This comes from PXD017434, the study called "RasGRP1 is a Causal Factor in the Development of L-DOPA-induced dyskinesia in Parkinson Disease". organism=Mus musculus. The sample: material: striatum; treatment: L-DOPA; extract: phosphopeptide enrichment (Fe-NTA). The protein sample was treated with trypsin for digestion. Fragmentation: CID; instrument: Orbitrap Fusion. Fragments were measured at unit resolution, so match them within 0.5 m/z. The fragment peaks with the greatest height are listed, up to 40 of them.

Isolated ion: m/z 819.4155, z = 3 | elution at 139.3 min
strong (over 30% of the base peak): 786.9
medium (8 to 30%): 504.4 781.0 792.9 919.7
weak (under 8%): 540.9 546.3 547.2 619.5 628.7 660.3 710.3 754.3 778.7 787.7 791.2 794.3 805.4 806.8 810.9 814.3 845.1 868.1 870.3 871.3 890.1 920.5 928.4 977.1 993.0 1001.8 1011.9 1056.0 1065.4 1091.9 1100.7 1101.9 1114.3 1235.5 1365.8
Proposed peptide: (tmt)-S(ph)IQEIQELDK(tmt)DDESLR
Certainty: 90%
Chemical formula: C95[13C]8H173N24[15N]2O40P
Monoisotopic mass: 2455.2249 Da
Mass error: -0.1 ppm
Intensity explained: 50%
Backbone bonds with an ion: 3 of 15
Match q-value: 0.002
Source protein: Rho GDP-dissociation inhibitor 1 (Arhgdia, Q99PT1)
Identified fragments:
ion	m/z
precursor-H3PO4+++	786.9
b11++	919.7
y4	504.4
b12-H3PO4++	928.4
y7	1091.9
b12++	977.1
y5	619.5
b9	1365.8